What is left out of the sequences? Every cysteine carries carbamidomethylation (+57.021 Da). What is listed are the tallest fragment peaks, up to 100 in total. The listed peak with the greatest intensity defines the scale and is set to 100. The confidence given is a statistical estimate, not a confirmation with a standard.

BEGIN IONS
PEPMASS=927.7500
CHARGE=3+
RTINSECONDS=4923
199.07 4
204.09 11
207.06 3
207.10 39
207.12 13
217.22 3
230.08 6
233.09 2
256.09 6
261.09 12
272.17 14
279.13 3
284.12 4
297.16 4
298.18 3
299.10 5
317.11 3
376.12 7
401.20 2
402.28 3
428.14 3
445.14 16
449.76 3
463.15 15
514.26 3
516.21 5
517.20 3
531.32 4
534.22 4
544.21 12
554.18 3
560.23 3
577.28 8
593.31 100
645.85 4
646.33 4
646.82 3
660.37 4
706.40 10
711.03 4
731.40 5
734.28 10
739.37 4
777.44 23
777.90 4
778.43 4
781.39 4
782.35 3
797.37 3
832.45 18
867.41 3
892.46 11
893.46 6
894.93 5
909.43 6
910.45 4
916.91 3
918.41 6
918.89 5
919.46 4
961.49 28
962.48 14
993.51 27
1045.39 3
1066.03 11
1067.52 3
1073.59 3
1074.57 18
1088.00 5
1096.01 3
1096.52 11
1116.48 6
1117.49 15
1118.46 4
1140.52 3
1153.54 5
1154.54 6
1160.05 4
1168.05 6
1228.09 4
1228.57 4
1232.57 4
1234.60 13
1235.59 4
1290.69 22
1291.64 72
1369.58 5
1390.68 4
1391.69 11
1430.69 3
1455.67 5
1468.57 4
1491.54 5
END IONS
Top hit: DGGSEGSGGNNDGEKEPSLTDAIPSHPR via the M+1 peak
Conf.: strong, 90%
Could also be: -
Modifications: none
Bonds covered: 11 of 27
Taxon: Homo sapiens
Residues whose order the peaks leave open: D1-G3, G6-G8, G9-E16, P17-L19, P24-H26, P27-R28
Fragment assignments:
* 593.31 = y5
* 993.51 = y9
* 777.44 = y7
* 1290.69 = y12
* 272.17 = y2
* 892.46 = y8
* 706.40 = y6
* 230.08 = b3
* 1168.05 = y23++
* 299.10 = b4-H2O
* 1232.57 = y24++
* 297.16 = y5++
* 645.85 = y12++
* 317.11 = b4
* 1067.52 = y20++
* 428.14 = b5-H2O
* 401.20 = int. LTDA

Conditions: Sample source (organism): Homo sapiens. Sample details: strain: OVISE; material: cultured cells; genotype: ARID1A mutant with tet-inducible wild-type ARID1A; treatment: doxycycline (ARID1A induction); dose: 1 µg/ml; time: 96 h; medium: RPMI 1640 with 10% fetal calf serum. The sample was digested using trypsin. Ion dissociation was performed by HCD.